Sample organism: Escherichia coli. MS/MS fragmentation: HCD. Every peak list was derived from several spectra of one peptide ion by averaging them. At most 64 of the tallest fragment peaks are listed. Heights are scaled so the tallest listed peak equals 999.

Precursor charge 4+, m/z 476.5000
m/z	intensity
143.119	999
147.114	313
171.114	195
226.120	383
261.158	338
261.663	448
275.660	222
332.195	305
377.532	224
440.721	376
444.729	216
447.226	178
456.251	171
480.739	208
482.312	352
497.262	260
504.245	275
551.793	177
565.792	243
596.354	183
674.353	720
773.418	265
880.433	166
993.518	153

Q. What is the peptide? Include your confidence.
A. GLKGGHSGGEIHVGLGN(+0.98)ANK
Assignment confidence: 95%

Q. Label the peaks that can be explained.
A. 143.119 a2+; 147.114 y1+; 171.114 b2+; 261.158 y2+; 275.660 b6++; 332.195 y3+; 377.532 b12+++; 440.721 b10++; 447.226 y4+; 497.262 b11++; 504.245 y5+; 565.792 b12++; 674.353 y7+; 773.418 y8+; 880.433 b10+; 993.518 b11+